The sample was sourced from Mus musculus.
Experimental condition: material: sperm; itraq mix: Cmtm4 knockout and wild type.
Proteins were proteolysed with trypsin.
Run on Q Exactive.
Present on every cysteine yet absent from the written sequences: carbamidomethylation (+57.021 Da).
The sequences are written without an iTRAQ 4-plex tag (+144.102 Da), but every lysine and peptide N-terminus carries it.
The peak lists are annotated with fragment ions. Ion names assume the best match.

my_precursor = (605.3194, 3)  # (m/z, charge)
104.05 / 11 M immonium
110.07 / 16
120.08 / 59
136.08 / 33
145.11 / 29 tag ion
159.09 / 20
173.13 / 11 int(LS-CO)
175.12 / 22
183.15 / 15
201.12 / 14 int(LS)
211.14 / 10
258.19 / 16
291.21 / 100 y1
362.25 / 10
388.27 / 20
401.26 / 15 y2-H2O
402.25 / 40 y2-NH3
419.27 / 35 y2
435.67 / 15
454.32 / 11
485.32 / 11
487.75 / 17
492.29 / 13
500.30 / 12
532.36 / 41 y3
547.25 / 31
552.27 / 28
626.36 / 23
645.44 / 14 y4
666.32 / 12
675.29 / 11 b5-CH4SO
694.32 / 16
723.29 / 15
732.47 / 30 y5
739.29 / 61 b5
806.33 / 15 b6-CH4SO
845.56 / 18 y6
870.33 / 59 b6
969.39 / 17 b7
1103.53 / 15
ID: M(ox)DMSNMVLSLIQK
Match confidence: 55%
Lower-ranked matches: MDM(ox)SNMVLSLIQK (35%)
The fragments leave the site open.
Neutral mass: 1812.936 Da